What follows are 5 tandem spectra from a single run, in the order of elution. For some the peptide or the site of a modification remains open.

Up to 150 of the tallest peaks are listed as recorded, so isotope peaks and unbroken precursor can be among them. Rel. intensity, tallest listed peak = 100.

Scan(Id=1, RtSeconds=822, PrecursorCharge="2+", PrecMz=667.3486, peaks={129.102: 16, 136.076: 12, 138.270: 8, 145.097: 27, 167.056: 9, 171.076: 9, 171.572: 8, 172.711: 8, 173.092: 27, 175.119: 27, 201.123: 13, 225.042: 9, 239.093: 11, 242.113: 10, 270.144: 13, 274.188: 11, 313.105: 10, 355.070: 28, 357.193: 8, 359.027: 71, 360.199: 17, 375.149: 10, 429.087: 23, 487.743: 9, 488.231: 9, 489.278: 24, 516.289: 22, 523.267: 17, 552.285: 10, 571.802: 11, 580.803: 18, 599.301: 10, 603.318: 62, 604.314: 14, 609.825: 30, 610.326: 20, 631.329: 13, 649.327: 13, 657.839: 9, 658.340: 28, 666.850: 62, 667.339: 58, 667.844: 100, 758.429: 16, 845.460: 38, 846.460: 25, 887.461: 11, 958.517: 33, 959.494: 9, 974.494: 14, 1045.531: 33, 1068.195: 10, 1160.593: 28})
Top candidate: ATSDLK(+114.04)NTNVR with an M+1 precursor
How sure: confident
Next best: none found
Monoisotopic mass: 1331.6793 Da
Intensity explained: 38%
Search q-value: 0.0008
Fragment ions: a2 at 145.097 | b2 at 173.092 | y1 at 175.119 | b3-H2O at 242.113 | y2 at 274.188 | b4 at 375.149 | b5 at 488.231 | y4 at 489.278 | y9-H2O²⁺ at 571.802 | y9²⁺ at 580.803 | y5 at 603.318 | y10²⁺ at 631.329 | prec-H2O²⁺ at 657.839 | prec-NH3²⁺ at 658.340 | prec²⁺ at 666.850 | y6 at 845.460 | y6 13C at 846.460 | y9 at 1160.593

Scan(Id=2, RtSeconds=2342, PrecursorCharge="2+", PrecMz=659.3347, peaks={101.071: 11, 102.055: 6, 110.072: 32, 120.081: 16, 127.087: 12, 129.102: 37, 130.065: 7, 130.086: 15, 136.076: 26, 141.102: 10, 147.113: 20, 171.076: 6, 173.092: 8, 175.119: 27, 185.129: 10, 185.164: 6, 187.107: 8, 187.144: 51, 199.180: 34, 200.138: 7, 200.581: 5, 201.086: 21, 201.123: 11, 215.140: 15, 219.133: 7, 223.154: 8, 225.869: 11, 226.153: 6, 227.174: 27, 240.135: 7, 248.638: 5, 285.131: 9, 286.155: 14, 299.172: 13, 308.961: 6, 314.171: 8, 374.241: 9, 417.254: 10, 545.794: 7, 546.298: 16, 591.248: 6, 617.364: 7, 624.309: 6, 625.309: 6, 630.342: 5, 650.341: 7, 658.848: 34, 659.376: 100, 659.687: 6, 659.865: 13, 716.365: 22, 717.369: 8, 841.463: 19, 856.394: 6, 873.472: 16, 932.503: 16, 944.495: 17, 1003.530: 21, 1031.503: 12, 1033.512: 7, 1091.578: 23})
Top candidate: VWSLDPSDK(+114.04)R with an M+1 precursor
How sure: leaning
Next best: none found
Fragment ions: y1 at 175.119 | b2 at 286.155 | y2 at 417.254 | y5 at 716.365 | y5 13C at 717.369 | y7 at 944.495 | y8 at 1031.503

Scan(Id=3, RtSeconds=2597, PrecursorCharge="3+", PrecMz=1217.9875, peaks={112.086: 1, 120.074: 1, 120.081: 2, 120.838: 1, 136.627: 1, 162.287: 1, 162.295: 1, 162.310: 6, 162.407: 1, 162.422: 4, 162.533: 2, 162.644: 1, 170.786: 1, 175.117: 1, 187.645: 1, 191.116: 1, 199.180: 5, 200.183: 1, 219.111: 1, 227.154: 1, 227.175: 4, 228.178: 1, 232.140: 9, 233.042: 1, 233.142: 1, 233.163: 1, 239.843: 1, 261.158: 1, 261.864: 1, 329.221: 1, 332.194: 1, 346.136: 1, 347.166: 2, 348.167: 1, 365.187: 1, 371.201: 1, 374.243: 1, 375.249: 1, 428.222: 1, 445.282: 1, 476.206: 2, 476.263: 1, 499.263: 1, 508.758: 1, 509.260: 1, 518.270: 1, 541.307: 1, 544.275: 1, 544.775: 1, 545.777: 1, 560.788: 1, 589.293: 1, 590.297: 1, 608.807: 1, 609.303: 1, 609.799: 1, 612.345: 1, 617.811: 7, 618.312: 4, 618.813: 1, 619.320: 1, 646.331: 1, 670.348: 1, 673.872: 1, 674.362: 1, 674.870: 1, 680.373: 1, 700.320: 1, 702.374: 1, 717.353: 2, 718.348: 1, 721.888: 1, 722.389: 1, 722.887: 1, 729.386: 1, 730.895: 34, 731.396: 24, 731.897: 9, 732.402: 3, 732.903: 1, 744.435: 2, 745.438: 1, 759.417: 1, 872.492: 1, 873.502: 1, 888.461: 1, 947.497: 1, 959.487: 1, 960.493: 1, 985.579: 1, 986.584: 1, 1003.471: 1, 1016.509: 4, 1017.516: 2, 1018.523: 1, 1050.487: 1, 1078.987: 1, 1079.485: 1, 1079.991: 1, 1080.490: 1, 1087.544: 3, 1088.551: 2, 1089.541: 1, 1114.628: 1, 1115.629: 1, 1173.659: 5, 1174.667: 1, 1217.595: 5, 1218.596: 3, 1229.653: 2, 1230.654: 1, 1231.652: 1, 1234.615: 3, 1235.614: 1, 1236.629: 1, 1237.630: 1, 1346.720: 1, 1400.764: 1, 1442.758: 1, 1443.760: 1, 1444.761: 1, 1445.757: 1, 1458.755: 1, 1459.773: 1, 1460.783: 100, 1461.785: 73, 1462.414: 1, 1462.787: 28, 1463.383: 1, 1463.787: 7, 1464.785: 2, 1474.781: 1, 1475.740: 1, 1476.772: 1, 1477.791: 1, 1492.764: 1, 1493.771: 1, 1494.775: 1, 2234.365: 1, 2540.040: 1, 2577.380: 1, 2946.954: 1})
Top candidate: ILDMSGLKLSALSQIKLMTAITTIDDLNYPEK(+114.04) with an M+2 precursor
How sure: doubtful
Next best: ILDMSGLK(+114.04)LSALSQIKLMTAITTIDDLNYPEK with an M+2 precursor - doubtful
Fragment ions (best match): a2 at 199.180 | a2 13C at 200.183 | b2 at 227.175 | b2 13C at 228.178 | y1 at 261.158 | int KLS at 329.221 | b21²⁺ at 1114.628 | y25²⁺ at 1460.783

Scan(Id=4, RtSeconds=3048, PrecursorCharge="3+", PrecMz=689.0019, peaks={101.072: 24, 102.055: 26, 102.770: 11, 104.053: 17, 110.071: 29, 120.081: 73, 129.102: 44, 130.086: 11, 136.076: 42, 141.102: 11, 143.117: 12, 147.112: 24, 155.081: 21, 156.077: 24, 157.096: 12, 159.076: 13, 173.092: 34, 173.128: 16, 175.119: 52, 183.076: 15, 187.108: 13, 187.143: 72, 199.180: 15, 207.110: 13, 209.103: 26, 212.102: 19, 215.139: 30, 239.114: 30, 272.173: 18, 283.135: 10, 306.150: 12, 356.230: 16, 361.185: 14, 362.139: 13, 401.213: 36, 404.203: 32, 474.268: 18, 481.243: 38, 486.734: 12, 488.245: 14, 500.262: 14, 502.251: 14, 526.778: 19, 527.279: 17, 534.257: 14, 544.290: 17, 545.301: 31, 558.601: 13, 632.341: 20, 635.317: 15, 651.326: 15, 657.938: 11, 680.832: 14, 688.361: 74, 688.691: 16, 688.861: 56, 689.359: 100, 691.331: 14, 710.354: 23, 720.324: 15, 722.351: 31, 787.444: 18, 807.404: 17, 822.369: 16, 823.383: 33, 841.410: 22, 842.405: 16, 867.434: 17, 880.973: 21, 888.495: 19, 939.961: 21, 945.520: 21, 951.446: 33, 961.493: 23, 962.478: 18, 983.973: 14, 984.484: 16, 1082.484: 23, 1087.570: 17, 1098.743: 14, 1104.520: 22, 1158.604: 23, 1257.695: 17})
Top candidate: EAGSTM(+15.99)DVVAAQTK(+114.04)AIADR with an M+1 precursor
How sure: fairly confident
Next best: none found
Monoisotopic mass: 2062.9953 Da
Intensity explained: 19%
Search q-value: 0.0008
Taxon: Arabidopsis thaliana
Fragment ions: Imm-Q at 101.072 | a1 at 102.055 | Imm-M at 104.053 | a2 at 173.092 | y1 at 175.119 | b2-H2O at 183.076 | y3 at 361.185 | int M(+15.99)DV at 362.139 | y4 at 474.268 | y8-NH3²⁺ at 500.262 | y9²⁺ at 544.290 | y5 at 545.301 | y6 at 787.444 | y7 at 888.495 | y9 at 1087.570 | y10 at 1158.604 | y11 at 1257.695

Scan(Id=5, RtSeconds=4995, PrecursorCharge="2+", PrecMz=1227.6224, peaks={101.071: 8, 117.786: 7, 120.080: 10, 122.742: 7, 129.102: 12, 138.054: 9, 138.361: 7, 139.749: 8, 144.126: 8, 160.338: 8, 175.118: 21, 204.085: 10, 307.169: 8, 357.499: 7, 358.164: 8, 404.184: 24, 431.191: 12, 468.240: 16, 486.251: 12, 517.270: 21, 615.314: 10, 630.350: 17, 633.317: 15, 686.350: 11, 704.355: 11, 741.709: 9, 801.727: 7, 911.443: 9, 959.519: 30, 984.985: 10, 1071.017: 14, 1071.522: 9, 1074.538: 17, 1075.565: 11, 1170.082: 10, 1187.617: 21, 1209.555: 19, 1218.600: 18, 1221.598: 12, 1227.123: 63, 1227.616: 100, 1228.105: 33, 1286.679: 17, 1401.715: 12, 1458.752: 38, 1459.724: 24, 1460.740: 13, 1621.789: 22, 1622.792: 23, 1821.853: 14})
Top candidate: ALETAFAQYGDVIDSK(+114.04)IINDR with an M+1 precursor
How sure: fairly confident
Next best: ALETAFAQ(+0.98)YGDVIDSK(+114.04)IINDR - doubtful
Monoisotopic mass: 2452.2234 Da
Intensity explained: 44%
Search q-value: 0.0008
Fragment ions (best match): Imm-Q at 101.071 | Imm-F at 120.080 | y1 at 175.118 | y3 at 404.184 | b5-H2O at 468.240 | b5 at 486.251 | y4 at 517.270 | b6-H2O at 615.314 | y5 at 630.350 | b6 at 633.317 | b7-H2O at 686.350 | b7 at 704.355 | y7 at 959.519 | y8 at 1074.538 | y9 at 1187.617 | prec-NH3²⁺ at 1218.600 | y10 at 1286.679 | y11 at 1401.715 | y12 at 1458.752 | y13 at 1621.789 | y13 13C at 1622.792

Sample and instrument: Sample from Arabidopsis thaliana. Urea lysis, filter-aided trypsin digestion, K-ε-GG immunoaffinity enrichment of ubiquitinated peptides, label-free; EASY-nLC 1200 C18 115 min gradient, Q Exactive Plus, data-dependent TOP15. Recorded for this sample: material: seedling; treatment: dexamethasone (DEX); dose: 10 uM; time: 6 h; medium: Murashige and Skoog medium; extract: ubiquitin remnant (K-ε-GG) peptide immunoprecipitation. The peptides come from proteins digested with trypsin. For these measurements the instrument was Q Exactive Plus and fragmentation was done by HCD.